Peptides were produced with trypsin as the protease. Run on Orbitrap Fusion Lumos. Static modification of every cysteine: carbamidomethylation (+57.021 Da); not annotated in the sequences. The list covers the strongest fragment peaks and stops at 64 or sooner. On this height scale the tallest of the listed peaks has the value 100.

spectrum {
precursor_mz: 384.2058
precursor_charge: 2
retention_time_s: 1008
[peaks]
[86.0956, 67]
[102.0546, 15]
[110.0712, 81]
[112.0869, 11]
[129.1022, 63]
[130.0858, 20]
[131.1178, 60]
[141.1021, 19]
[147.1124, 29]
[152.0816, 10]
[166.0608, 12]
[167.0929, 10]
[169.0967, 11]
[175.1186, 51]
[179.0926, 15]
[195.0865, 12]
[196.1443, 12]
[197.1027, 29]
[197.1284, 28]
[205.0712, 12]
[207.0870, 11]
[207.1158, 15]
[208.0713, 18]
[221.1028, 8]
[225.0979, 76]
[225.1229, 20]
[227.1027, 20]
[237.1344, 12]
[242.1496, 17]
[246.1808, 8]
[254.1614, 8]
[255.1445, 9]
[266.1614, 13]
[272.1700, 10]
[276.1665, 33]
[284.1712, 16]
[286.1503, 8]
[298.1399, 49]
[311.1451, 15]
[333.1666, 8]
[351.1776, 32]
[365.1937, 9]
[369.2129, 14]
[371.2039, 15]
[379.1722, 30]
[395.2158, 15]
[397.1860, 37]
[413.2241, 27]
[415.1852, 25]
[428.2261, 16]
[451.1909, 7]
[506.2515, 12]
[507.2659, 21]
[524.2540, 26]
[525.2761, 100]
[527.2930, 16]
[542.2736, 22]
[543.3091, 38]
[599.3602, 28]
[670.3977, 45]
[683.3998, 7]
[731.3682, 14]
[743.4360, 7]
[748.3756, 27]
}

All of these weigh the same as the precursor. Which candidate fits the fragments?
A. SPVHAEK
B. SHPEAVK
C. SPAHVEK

Choice B, SHPEAVK. Matching the b and y ions to the spectrum gives 1 for A, 5 for B and 1 for C.

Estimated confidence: very strong
Annotated peaks: 147.11: y1 +K, 246.18: y2 +V, 543.31: y5 +PEA, 225.10: b2 +SH, 451.19: b4 +PE, 129.10: y1-H2O, 130.09: y1-NH3, 207.09: b2-H2O, 197.10: a2, 102.05: Imm-E, 110.07: Imm-H